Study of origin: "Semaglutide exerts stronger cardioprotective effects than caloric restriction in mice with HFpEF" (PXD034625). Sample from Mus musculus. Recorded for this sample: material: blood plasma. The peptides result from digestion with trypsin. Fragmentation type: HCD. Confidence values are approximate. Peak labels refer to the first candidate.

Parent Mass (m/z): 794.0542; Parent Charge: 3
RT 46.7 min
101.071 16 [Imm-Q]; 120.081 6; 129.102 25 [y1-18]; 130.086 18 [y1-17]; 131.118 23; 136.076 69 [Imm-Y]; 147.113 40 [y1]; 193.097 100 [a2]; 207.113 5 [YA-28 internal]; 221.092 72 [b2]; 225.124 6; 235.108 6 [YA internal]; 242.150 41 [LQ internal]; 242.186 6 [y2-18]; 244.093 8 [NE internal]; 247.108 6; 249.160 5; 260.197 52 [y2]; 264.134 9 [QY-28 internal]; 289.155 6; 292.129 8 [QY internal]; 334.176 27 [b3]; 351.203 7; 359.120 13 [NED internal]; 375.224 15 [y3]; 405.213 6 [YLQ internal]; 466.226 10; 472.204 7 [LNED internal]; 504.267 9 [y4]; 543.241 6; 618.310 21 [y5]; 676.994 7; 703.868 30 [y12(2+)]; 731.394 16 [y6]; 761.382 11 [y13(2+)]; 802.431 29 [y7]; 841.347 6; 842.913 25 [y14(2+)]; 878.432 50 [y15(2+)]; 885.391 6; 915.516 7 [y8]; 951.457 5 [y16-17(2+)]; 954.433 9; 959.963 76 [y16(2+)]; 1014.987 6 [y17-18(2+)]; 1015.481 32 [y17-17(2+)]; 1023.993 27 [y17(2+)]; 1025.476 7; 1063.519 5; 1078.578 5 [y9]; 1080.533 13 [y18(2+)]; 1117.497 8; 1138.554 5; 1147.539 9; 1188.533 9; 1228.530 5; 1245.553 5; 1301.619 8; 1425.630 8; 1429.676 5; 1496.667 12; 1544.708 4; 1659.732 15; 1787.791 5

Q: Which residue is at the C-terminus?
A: Lysine (K).

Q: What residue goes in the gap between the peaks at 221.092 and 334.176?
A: A residue mass of 113.084, that of leucine or isoleucine (L/I), matches the observed gap of 113.084.

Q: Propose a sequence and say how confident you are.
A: GYLQYAYDGRDYIALNEDLK [very high]

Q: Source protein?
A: H-2 class I histocompatibility antigen, Q10 alpha chain (H2-Q10, P01898), residues 136 to 155; number of other genes with the same peptide: 1.

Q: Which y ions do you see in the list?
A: y1, y2, y3, y4, y5, y6, y7, y8, y9, y12, y13, y14, y15, y16, y17 and y18.